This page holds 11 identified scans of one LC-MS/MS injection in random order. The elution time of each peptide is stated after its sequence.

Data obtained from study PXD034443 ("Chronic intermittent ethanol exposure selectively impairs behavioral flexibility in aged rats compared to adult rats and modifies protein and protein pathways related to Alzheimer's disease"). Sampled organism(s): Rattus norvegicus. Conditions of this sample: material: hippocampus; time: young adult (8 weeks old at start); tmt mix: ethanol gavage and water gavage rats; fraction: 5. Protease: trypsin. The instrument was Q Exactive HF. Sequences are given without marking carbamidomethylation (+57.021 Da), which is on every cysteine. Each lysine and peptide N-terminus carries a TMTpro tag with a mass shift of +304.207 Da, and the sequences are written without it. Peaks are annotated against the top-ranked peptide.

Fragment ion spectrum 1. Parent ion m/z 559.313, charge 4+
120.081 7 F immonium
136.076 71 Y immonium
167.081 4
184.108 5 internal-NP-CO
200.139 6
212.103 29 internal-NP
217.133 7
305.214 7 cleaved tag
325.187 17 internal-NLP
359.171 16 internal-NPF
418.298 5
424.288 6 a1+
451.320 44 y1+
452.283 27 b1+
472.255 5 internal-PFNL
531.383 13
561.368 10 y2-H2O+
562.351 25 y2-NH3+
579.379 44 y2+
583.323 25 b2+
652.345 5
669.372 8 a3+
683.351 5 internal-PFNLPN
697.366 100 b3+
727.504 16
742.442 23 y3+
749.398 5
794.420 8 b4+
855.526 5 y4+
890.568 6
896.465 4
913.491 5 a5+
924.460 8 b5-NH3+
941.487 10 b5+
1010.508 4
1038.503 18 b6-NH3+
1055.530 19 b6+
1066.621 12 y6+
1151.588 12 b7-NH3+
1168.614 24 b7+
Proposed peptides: {"FMNPFNLPNLYQK": "99%"}
Eluted at 104.8 min

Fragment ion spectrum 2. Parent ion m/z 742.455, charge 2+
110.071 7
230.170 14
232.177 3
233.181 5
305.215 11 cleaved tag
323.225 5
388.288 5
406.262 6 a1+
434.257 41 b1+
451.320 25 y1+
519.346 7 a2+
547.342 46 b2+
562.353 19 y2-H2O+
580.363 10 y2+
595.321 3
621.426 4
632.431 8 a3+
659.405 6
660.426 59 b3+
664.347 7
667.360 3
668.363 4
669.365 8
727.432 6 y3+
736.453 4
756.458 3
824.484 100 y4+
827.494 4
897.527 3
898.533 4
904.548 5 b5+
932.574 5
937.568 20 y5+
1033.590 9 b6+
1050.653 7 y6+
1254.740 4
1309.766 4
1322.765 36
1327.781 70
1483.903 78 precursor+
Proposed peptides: {"EILPFEK": "99%"}
Eluted at 86.6 min

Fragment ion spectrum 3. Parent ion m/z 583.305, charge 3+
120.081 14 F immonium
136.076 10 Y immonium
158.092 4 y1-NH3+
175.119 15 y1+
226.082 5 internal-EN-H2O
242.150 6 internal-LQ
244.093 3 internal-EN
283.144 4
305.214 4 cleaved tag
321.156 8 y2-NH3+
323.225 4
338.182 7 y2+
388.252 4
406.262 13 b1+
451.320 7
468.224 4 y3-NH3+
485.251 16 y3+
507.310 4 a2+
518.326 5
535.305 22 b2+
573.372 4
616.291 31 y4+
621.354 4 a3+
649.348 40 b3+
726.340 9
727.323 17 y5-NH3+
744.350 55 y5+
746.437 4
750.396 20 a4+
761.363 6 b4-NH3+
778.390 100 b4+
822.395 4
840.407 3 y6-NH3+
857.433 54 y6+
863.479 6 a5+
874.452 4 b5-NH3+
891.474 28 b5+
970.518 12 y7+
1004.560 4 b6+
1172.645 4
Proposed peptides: {"TENELLQMFYR": "99%"}
Eluted at 99.1 min

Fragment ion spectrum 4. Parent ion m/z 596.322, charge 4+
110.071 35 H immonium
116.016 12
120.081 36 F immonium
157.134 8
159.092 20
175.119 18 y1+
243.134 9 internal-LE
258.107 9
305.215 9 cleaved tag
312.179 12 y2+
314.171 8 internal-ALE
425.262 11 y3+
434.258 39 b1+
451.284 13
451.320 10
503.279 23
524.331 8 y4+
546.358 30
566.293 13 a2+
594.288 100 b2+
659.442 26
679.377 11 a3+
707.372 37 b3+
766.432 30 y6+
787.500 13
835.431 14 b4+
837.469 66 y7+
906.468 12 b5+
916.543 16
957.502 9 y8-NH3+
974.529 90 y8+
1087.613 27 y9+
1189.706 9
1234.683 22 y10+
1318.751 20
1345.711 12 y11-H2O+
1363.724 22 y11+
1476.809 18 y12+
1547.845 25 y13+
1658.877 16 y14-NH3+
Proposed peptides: {"ECLQALEFLHANQVIHR": "99%"}
Eluted at 80.8 min

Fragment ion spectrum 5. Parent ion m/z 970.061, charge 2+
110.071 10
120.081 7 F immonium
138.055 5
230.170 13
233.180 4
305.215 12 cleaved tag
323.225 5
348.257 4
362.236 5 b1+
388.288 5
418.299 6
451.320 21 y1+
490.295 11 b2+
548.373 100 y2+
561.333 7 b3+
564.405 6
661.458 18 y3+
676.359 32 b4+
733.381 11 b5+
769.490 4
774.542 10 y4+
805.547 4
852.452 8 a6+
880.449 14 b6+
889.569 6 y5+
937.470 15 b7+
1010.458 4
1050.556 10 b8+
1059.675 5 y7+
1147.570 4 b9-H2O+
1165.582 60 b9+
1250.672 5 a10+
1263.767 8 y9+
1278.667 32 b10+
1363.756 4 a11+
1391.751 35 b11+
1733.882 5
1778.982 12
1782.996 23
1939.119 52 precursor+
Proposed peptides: {"GQADGFGLDILPK": "99%"}
Eluted at 96.7 min

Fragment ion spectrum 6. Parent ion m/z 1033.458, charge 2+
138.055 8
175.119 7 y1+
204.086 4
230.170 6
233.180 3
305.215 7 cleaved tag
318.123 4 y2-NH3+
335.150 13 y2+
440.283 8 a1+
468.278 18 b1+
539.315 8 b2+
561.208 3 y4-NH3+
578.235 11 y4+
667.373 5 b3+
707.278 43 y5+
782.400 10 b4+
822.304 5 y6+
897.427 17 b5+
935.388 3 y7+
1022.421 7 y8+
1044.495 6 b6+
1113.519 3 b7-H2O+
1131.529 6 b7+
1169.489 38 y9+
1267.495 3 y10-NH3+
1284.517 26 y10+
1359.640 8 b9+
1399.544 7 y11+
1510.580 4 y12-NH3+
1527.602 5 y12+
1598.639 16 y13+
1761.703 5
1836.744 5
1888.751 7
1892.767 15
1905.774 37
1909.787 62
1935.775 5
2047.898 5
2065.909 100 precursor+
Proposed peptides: {"YAQDDFSLDENECR": "99%"}
Eluted at 67.0 min

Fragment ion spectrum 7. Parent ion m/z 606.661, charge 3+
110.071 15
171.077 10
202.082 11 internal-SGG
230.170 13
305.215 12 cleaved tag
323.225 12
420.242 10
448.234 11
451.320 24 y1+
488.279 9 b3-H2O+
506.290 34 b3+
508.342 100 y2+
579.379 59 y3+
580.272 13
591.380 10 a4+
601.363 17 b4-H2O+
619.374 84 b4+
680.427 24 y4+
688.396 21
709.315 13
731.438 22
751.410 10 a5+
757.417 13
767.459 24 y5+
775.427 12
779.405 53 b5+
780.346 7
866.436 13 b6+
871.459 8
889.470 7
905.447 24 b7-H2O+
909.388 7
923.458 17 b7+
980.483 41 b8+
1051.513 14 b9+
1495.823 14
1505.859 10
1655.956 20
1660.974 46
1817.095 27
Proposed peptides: {"GGSLCSGGASTAGK": "99%"}
Eluted at 42.9 min

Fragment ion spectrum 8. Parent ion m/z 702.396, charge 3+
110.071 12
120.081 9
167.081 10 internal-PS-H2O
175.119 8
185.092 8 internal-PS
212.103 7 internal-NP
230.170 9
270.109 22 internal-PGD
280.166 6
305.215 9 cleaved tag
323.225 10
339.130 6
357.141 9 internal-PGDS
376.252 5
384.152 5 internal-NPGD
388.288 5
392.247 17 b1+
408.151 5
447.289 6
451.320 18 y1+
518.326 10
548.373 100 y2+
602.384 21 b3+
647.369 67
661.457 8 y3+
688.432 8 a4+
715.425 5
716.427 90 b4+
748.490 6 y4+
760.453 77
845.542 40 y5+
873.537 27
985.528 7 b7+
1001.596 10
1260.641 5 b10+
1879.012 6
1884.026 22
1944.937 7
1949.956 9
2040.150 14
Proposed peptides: {"SPLNPGDSSTPSLPK": "99%"}
Eluted at 75.5 min

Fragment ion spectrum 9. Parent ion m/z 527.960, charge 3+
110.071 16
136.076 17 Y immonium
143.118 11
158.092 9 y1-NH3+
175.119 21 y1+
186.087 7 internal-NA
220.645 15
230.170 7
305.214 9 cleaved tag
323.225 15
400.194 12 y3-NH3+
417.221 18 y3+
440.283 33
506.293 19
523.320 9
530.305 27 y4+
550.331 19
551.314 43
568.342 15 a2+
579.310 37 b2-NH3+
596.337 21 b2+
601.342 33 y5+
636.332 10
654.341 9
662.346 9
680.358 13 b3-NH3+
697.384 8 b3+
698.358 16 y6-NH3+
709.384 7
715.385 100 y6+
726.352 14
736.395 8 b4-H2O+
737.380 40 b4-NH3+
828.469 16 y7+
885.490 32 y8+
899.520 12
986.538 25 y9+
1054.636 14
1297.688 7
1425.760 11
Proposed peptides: {"QYTGINAINQR": "99%"}
Eluted at 40.9 min

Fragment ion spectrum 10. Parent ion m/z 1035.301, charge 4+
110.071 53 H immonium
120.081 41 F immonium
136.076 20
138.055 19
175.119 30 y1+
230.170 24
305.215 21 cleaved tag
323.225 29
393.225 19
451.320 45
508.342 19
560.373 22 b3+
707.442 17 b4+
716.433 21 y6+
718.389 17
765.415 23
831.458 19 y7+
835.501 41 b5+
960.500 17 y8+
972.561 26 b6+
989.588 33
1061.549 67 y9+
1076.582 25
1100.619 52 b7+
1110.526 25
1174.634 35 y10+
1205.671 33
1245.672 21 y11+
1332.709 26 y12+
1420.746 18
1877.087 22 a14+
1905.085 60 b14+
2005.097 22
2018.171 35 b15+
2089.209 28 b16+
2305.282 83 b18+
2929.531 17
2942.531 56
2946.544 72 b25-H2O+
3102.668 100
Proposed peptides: {"AALFQHQPPRPFPIIATDLEGDSSAITEDEVTLVR": "99%"}
Eluted at 98.8 min

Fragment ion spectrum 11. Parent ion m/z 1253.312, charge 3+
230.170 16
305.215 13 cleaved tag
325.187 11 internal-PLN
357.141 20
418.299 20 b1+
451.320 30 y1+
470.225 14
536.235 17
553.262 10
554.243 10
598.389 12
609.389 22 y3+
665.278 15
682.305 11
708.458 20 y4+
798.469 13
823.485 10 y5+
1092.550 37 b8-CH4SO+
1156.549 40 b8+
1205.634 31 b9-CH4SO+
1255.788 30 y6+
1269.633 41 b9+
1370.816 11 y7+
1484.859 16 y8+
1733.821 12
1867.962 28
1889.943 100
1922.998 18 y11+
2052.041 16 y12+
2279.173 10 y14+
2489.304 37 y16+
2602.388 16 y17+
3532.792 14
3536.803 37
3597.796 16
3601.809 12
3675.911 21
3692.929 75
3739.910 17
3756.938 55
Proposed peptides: {"LM[Oxidation]SSNSTDLPLNIECFMNDKDVSAK": "99%"}
Eluted at 98.3 min